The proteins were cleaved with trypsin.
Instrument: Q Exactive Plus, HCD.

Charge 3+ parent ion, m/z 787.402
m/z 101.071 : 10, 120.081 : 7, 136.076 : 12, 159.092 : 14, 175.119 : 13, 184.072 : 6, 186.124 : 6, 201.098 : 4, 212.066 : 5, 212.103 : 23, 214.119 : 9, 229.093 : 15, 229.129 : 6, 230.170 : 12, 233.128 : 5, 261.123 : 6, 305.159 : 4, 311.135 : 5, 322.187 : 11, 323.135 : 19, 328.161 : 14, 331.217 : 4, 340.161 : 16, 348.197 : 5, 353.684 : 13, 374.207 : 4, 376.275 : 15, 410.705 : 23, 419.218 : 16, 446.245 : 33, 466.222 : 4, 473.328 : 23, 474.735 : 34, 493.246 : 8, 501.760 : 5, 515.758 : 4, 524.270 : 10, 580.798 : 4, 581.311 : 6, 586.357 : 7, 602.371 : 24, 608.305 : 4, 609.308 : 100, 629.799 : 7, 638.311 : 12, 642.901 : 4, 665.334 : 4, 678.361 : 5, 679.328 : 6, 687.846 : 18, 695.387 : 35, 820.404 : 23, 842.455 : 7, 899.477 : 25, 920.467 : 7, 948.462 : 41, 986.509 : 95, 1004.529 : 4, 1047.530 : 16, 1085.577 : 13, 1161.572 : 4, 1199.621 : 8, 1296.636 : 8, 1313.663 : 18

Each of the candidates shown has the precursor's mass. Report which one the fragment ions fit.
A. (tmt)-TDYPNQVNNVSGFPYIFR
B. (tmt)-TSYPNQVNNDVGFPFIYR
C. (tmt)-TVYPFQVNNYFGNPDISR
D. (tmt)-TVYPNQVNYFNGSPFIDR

Option A. The counts of b and y ions that match are 17 for A, 9 for B, 2 for C and 3 for D.

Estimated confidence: firm, 99%
Fragment ions: 609.308 = b3; 986.509 = y8; 948.462 = b6; 695.387 = y5; 446.245 = b2; 899.477 = y7; 212.103 = internal PN; 820.404 = b5; 1313.663 = y11; 340.161 = internal PNQ; 1047.530 = b7; 229.093 = internal NN; 328.161 = internal VNN; 1085.577 = y9; 175.119 = y1; 230.170 = cleaved tag; 136.076 = immonium Y; 322.187 = y2; 101.071 = immonium Q; 214.119 = internal VN; 1199.621 = y10; 1296.636 = y11-NH3; 120.081 = immonium F; 842.455 = y6; 920.467 = a6; 261.123 = internal YP; 186.124 = internal VN-CO; 581.311 = a3; 678.361 = y5-NH3; 348.197 = y5^2; 233.128 = internal YP-CO; 374.207 = internal PYI; 1161.572 = b8; 331.217 = b1; 201.098 = internal NN-CO; 305.159 = y2-NH3